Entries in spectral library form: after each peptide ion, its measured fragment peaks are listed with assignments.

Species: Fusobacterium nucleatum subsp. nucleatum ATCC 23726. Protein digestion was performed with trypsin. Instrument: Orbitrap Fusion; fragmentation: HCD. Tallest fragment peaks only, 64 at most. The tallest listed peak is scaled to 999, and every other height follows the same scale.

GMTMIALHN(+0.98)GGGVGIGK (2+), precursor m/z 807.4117
	1388.6854: 194
	1168.6016: 274
	1080.5815: 313 = y12
	1009.5420: 201 = y11
	1005.5383: 410
	965.4598: 178
	896.4606: 415 = y10
	878.4545: 156
	851.4172: 145
	842.4756: 400
	764.3704: 145
	759.4020: 297 = y9
	755.4432: 152
	746.3498: 175
	744.4642: 187
	738.3330: 555
	693.3337: 226
	656.3743: 238
	651.3005: 999
	644.3743: 305 = y8
	583.2850: 138
	580.2492: 152
	574.3577: 148
	523.2268: 151
	505.1948: 173
	468.2940: 255
	463.1850: 194
	446.2621: 499
	419.2666: 195
	415.1837: 185
	403.1479: 171 = b4-H2O
	397.1825: 141
	391.1836: 257
	384.1568: 167
	376.1516: 276
	374.2408: 298 = y4
	334.1771: 217
	317.2200: 200 = y3
	316.1146: 266
	299.1399: 207
	290.1176: 819 = b3
	286.1406: 152
	284.1975: 430
	276.1559: 158
	272.1070: 456 = b3-H2O
	258.1455: 216
	253.0937: 142
	249.1239: 212
	233.0958: 185
	231.1133: 245
	227.1759: 442
	221.1288: 421
	204.1347: 688 = y2
	199.1808: 757
	193.0975: 166
	189.0695: 269 = b2
	187.0717: 181
	186.1240: 178 = y2-H2O
	176.1072: 469
	171.1131: 136
	161.0745: 168 = a2
	157.0973: 170
	147.1129: 374 = y1
	136.0758: 811
Confidence in the match: very high, 99%

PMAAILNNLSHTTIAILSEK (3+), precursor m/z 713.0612
	1805.0277: 43
	1540.8344: 54 = y14
	1516.5266: 42
	1466.4242: 57
	1426.7927: 60 = y13
	1320.7332: 66
	1267.6205: 47
	1249.6833: 70
	1232.6692: 42
	1199.6644: 218 = y11
	1178.6570: 98
	1112.6284: 129 = y10
	1095.6166: 46
	1065.5685: 86
	1055.9919: 49
	975.5732: 128 = y9
	955.0414: 122 = y18^2
	952.4945: 43
	932.1918: 49
	884.0060: 50 = y16^2
	881.4536: 44
	874.5292: 95 = y8
	837.4847: 60
	827.4645: 100 = y15^2
	773.4758: 77 = y7
	762.4068: 50 = y14-NH3^2
	742.5200: 40
	724.4006: 66
	660.3928: 155 = y6
	637.3667: 39
	597.3438: 47 = b6
	589.3554: 96 = y5
	580.3109: 45
	524.2838: 56
	484.2575: 123 = b5
	476.2722: 259 = y4
	458.2614: 49 = y4-H2O
	456.2632: 46 = a5
	413.2153: 43
	371.1752: 373 = b4
	363.1880: 323 = y3
	345.1772: 50 = y3-H2O
	343.1802: 98 = a4
	342.1769: 90 = int LNN
	339.2719: 183
	326.2968: 38
	300.1381: 353 = b3
	276.1562: 88 = y2
	274.1224: 150 = int MAA
	258.1452: 132 = y2-H2O
	256.1666: 120 = int AAI
	253.1923: 38
	229.1008: 444 = b2
	228.1334: 40 = int LN
	227.1274: 38
	225.0984: 43 = int SH
	215.1395: 43 = int TI
	211.1443: 38
	203.0849: 52 = int MA
	201.1058: 665 = a2
	185.1288: 41 = int AI
	173.4542: 999
	173.4452: 41
	157.1337: 57 = int AI-CO
Confidence in the match: very high, 99%